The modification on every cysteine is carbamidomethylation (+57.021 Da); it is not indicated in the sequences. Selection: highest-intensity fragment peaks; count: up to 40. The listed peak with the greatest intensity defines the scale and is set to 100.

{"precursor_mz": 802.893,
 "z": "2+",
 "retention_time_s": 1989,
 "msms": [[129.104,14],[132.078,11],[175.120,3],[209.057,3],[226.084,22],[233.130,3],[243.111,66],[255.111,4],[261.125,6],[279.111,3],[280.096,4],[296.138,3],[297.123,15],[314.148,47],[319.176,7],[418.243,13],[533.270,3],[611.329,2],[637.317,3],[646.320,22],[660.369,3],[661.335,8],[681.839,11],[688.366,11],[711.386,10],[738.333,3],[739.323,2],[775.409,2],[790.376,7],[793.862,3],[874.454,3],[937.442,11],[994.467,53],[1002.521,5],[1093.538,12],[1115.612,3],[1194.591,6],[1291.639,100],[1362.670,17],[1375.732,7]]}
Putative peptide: NQAPTVGFEQDVGSR
Chance of being right: 0.99
Elemental formula: C67H105N21O25
Share of listed intensity explained: 81%
Taxon: Homo sapiens
Order not fixed by the main ion series: N1-Q2, G13-S14
Peak annotations: 175.120 -> y1 | 319.176 -> y3 | 418.243 -> y4 | 533.270 -> y5 | 661.335 -> y6 | 790.376 -> y7 | 937.442 -> y8 | 994.467 -> y9 | 1093.538 -> y10 | 1194.591 -> y11 | 1291.639 -> y12 | 646.320 -> y12++ | 1362.670 -> y13 | 681.839 -> y13++ | 243.111 -> b2 | 314.148 -> b3 | 611.329 -> b6 | 637.317 -> y12-H2O++ | 226.084 -> b2-NH3 | 296.138 -> b3-H2O | 297.123 -> b3-NH3

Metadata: Sample origin: Homo sapiens. Precursor fragmentation: HCD.